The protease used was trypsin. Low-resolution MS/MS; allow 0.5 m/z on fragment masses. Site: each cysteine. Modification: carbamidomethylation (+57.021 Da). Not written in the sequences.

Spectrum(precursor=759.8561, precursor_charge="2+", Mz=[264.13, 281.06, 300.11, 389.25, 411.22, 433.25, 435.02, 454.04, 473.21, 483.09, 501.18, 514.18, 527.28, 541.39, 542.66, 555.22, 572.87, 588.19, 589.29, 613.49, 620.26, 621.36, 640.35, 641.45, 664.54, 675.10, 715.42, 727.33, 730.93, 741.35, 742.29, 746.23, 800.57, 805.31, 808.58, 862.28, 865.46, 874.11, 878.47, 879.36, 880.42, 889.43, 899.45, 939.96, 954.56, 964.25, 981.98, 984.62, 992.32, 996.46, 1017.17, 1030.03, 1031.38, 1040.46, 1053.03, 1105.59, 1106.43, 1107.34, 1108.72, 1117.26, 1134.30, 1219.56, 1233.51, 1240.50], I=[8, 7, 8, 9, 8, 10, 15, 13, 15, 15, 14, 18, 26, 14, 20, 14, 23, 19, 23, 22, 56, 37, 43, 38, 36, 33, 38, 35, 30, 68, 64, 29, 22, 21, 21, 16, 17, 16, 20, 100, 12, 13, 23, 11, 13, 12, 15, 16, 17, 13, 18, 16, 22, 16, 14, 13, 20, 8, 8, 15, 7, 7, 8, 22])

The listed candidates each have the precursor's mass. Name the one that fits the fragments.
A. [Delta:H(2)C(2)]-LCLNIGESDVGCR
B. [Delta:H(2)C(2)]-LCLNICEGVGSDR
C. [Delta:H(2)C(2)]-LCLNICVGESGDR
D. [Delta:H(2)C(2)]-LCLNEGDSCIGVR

Best fit: C
Number of matched b and y ions: 8 for A, 8 for B, 10 for C and 5 for D.

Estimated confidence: high, 90%
Peak assignments: b2 = 300.11 | b4 = 527.28 | y6 = 620.26 | b5 = 640.35 | y8 = 879.36 | y8 isotope = 880.42 | b7 = 899.45 | y9 = 992.32 | y10 = 1106.43 | y10 isotope = 1107.34 | y11 = 1219.56